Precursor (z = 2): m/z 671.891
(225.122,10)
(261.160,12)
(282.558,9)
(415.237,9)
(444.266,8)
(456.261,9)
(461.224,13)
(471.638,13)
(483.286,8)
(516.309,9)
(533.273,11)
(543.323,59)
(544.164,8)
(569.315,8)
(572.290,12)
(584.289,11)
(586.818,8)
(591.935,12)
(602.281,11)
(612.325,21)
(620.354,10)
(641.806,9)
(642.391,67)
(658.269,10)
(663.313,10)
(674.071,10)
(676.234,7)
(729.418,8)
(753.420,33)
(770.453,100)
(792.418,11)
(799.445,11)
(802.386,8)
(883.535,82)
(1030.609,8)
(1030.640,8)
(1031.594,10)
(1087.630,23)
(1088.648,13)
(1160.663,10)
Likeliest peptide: LAAGFLQVPAVTR [99%]
Modifications: none; Chemical formula: C62H103N17O16; Calculated monoisotopic mass: 1341.7769 Da; Cleavages seen: 6 of 12; Protein: Derlin-3 (Derl3, Q9D8K3); Protein positions: 6-18; Protein's organism: Mus musculus; Neutral mass: 1341.767 Da; Order not shown by the fragments: L1-A3, P9-R13
Assignments:
FL internal: 261.160
y5: 543.323
y6: 642.391
y7-NH3: 753.420
y7: 770.453
y8: 883.535
y9: 1030.609
y10: 1087.630

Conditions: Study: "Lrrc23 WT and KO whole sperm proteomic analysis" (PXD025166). Sample species: Mus musculus. Experimental condition: material: sperm; genotype: wild type; extract: urea lysate, trypsin digest. The digest was prepared with trypsin. Instrument used: timsTOF Pro.